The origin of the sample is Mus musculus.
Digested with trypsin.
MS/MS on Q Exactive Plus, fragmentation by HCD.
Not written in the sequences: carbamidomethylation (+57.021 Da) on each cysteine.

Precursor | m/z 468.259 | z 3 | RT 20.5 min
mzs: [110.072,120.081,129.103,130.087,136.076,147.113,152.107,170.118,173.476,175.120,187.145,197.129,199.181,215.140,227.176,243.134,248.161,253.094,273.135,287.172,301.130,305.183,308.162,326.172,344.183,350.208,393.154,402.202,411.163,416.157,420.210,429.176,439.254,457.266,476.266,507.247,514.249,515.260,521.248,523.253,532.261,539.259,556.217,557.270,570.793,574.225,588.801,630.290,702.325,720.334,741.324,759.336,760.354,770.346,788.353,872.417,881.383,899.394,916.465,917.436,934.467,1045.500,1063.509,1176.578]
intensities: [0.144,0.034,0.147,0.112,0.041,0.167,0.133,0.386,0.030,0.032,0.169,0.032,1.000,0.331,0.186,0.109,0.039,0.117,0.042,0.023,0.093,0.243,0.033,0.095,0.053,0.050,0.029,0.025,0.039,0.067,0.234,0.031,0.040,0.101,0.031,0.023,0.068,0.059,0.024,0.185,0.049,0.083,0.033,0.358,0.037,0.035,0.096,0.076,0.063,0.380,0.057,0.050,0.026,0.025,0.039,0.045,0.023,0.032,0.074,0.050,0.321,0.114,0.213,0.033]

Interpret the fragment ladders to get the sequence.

Given a precursor m/z of 468.259 and a charge of 3+, the neutral mass equals 1401.755 Da.

Starting from water plus a proton (19.018), the y series reads from the C-terminus:
y1 147.113: +128.095 = K
y2 248.161: +101.048 = T
y3 305.183: +57.022 = G
y4 420.210: +115.027 = D
y5 557.270: +137.060 = H
y6 720.334: +163.064 = Y
y(n) 934.467: +214.133 = a gap that may be L/I + T (this step gives no order)
y(n) 1063.509: +129.042 = E
Difference between MH+ and the last y ion: 339.25 = an open gap

What the steps support is [339.25 Da]E[214.133 Da]YHDGTK; they leave the rest open.

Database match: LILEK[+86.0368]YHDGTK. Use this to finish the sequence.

339.25 Da is LIL, whose residues add up to 339.252.
214.133 Da is K[+86.0368], whose residues add up to 214.132.
Peptide mass: 1401.750 Da (calculated).

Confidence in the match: strong, 90%
Annotation: 110.07 = immonium H, 129.10 = y(1)-H2O, 130.09 = y(1)-NH3, 136.08 = immonium Y, 147.11 = y(1), 199.18 = a(2), 215.14 = internal-LE-CO, 227.18 = b(2), 243.13 = internal-LE, 248.16 = y(2), 253.09 = internal-HD, 273.14 = internal-YH-CO, 287.17 = y(3)-H2O, 301.13 = internal-YH, 305.18 = y(3), 326.17 = internal-EK[+86.0368]-H2O, 344.18 = internal-EK[+86.0368], 402.20 = y(4)-H2O, 411.16 = internal-HDGT, 416.16 = internal-YHD, 420.21 = y(4), 439.25 = internal-LEK[+86.0368]-H2O, 457.27 = internal-LEK[+86.0368], 507.25 = internal-EK[+86.0368]Y, 515.26 = internal-K[+86.0368]YH, 523.25 = y(8)-H2O^2, 532.26 = y(8)^2, 539.26 = y(5)-H2O, 557.27 = y(5), 588.80 = y(9)^2, 630.29 = internal-K[+86.0368]YHD, 702.33 = y(6)-H2O, 720.33 = y(6), 917.44 = y(7)-NH3, 934.47 = y(7), 1045.50 = y(8)-H2O, 1063.51 = y(8)